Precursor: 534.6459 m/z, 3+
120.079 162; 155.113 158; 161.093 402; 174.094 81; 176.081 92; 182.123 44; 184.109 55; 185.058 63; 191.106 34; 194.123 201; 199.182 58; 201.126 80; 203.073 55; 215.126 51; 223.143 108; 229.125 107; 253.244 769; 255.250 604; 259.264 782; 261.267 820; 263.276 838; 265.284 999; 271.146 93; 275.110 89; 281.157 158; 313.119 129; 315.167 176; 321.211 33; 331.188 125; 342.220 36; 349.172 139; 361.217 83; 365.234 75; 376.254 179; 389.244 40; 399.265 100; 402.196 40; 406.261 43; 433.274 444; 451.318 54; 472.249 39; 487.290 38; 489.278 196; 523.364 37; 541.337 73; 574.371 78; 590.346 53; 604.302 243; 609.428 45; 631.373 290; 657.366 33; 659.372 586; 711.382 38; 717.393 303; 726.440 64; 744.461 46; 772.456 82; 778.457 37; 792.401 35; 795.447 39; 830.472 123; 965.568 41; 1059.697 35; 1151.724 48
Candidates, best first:
#1 [+304.2071]-AGPELLLDSNIR	0.99
PTMs: a TMTpro tag on the N-terminus; Calculated mass: 1600.9109 Da; Error: +3.1 ppm; Explained intensity: 23%; Cleavages seen: 7 of 11; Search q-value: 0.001; From protein: ER membrane protein complex subunit 3 (Emc3, G3GX34); Position in protein: 2-13; Organism: Cricetulus griseus; Residues the ladder does not order: P3-E4, S9-R12
Peak assignments: [(659.372, "b4"), (433.274, "b2"), (717.393, "y6"), (631.373, "a4"), (604.302, "y5"), (489.278, "y4"), (376.254, "b1"), (830.472, "y7"), (772.456, "b5"), (744.461, "a5"), (472.249, "y4-NH3")]

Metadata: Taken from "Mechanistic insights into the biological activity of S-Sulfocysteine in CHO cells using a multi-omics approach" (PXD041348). Species sampled: Cricetulus griseus. Recorded for this sample: run type: fraction series; strain: CHO-K1 GS; material: cells; extract: tryptic peptides, high pH reversed-phase fraction; fraction: fraction 2. Digestion was done with trypsin. Mass spectrometer: timsTOF Pro.